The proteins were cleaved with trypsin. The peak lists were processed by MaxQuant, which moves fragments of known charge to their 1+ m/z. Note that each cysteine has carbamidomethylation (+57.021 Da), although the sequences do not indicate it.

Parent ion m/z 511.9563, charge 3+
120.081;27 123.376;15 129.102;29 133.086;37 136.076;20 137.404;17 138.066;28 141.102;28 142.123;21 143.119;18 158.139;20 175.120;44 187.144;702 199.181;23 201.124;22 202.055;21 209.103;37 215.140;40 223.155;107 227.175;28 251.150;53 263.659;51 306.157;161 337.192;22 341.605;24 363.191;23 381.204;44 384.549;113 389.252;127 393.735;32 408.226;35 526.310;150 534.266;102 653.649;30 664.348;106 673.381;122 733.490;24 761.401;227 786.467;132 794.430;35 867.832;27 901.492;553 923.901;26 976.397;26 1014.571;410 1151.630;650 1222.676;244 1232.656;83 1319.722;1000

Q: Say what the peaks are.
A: 175.12: y1 +R; 389.25: y3 +LT; 526.31: y4 +H; 263.66: y4^2; 673.38: y5 +F; 337.19: y5^2; 786.47: y6 +I; 393.74: y6^2; 901.49: y7 +D; 1014.57: y8 +I; 1151.63: y9 +H; 1222.68: y10 +A; 408.23: y10^3; 1319.72: y11 +P; 215.14: b2 +TI; 187.14: a2; 209.10: int AH; 223.16: int HI-CO; 251.15: int HI; 306.16: int PAH; 534.27: int PAHID; 120.08: imm. F

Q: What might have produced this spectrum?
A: TIPAHIDIFHLTR, 99%